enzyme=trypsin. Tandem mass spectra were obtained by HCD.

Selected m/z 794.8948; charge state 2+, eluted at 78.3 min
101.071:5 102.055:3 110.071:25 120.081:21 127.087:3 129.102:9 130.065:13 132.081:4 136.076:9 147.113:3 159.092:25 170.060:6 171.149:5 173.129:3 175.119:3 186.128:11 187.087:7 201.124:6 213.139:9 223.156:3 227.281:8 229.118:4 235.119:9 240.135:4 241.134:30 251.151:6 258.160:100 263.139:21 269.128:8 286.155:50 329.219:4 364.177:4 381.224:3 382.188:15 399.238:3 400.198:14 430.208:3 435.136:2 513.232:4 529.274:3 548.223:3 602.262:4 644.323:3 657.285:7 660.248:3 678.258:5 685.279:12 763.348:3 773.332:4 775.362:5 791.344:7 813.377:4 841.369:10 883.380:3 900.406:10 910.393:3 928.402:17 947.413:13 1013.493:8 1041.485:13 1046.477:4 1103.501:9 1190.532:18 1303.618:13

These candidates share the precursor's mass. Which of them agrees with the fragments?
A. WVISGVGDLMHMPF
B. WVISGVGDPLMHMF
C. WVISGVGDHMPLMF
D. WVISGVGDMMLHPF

Candidate D, WVISGVGDMMLHPF.

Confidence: high
What each peak is: 263.14 -> y_2, 400.20 -> y_3, 644.32 -> y_5, 775.36 -> y_6, 947.41 -> y_8, 1046.48 -> y_9, 1103.50 -> y_10, 1190.53 -> y_11, 1303.62 -> y_12, 286.16 -> b_2, 399.24 -> b_3, 382.19 -> y_3-H2O, 381.22 -> b_3-H2O, 258.16 -> a_2, 173.13 -> internal IS-CO, 201.12 -> internal IS, 223.16 -> internal LH-CO, 235.12 -> internal HP, 251.15 -> internal LH, 435.14 -> internal GDMM, 513.23 -> internal MMLH, 110.07 -> immonium H, 120.08 -> immonium F, 159.09 -> immonium W